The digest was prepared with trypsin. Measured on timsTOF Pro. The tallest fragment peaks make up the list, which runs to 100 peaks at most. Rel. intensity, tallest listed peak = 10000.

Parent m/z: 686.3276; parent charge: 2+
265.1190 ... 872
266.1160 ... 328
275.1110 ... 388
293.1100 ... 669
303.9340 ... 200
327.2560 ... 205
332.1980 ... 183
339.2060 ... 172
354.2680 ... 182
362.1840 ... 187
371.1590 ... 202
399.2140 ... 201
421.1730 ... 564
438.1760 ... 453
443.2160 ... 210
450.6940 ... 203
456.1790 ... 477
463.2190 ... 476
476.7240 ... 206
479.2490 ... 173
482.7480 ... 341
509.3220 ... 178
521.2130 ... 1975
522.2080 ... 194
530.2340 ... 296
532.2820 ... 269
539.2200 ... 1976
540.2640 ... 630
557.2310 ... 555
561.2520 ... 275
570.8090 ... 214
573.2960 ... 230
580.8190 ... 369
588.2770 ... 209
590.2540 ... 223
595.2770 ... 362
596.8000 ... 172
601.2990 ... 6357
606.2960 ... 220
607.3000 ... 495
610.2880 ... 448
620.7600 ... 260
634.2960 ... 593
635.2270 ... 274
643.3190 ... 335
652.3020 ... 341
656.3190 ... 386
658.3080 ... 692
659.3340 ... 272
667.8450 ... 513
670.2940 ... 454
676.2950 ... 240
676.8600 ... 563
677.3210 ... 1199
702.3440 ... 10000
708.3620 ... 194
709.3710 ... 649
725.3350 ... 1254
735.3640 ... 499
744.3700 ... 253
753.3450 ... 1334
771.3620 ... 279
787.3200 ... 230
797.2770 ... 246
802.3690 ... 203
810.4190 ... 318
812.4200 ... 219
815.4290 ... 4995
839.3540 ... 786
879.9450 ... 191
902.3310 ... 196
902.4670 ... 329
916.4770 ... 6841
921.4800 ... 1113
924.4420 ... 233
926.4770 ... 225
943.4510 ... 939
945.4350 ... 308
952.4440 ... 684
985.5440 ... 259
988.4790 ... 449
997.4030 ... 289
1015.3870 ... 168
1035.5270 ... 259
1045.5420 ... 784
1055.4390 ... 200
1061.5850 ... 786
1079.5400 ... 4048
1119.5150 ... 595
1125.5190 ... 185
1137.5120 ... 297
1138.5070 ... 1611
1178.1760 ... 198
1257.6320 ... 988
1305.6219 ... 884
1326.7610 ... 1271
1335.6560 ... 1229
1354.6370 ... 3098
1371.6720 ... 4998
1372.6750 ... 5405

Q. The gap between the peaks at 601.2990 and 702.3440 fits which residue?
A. The gap is 101.0450, which matches threonine (T), residue mass 101.0477.

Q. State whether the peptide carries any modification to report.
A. None.

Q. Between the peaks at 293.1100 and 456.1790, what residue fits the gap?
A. Here the gap is 163.0690, a match for tyrosine (Y) with its residue mass of 163.0633.

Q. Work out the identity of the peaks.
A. 601.30 [y5], 702.34 [y6 +T], 815.43 [y7 +I], 916.48 [y8 +T], 1079.54 [y9 +Y], 540.26 [y9++], 293.11 [b2 +EY], 456.18 [b3 +Y], 557.23 [b4 +T], 771.36 [b6 +IT], 399.21 [y7-H2O++], 539.22 [b4-H2O], 652.30 [b5-H2O], 753.35 [b6-H2O], 265.12 [a2], 677.32 [prec-H2O++], 479.25 [internal YTIT]

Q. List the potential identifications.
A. EYYTITPAEER
Est. probability: 99%

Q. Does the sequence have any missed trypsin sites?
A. No site was missed.

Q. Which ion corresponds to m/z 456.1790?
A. The ion observed at m/z 456.1790 is b3. It represents the first 3 residues (EYY), charge 1+.

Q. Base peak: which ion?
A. For m/z 702.3440, the assignment is y6: the last 6 residues (TPAEER), charge 1+.